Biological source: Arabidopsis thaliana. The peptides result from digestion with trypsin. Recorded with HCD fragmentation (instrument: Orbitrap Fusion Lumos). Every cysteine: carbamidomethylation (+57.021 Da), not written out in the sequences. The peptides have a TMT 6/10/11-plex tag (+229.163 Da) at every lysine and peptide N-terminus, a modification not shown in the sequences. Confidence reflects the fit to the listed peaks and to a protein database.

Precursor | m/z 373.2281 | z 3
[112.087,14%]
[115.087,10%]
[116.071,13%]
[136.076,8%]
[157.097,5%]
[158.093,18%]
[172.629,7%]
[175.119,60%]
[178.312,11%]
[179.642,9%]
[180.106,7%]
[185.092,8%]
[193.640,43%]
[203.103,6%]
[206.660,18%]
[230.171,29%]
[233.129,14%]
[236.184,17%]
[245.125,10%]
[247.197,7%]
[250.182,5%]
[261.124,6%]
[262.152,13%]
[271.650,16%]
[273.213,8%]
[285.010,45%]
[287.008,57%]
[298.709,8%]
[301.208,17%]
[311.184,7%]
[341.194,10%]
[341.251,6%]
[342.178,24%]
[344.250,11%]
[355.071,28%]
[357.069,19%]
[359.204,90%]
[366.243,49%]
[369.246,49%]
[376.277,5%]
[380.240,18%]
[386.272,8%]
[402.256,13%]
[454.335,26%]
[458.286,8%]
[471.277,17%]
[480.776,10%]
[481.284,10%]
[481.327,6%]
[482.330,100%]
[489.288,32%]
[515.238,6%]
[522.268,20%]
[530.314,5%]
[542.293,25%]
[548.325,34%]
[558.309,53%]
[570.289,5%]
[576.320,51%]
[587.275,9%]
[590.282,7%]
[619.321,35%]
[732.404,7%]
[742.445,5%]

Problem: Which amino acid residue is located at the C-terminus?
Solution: Residue: arginine (R).

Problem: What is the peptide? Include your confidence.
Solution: RLPYPSR
Assignment confidence: 99%

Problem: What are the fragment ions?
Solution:
482.33 b2-NH3
359.20 y3
175.12 y1
193.64 b1^2+
619.32 y5
230.17 whole tag
342.18 y3-NH3
522.27 y4
380.24 b4^2+
158.09 y1-NH3
112.09 imm. R-NH3
262.15 y2
341.19 y3-H2O
245.13 y2-NH3
136.08 imm. Y
386.27 b1
298.71 b3^2+
732.40 y6
180.11 y3^2+
742.45 b4-NH3
250.18 b2^2+

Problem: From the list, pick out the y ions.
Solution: y1, y2, y3, y4, y5 and y6.

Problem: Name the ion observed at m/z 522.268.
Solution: m/z 522.268 represents y4, namely the last 4 residues (YPSR), charge 1+.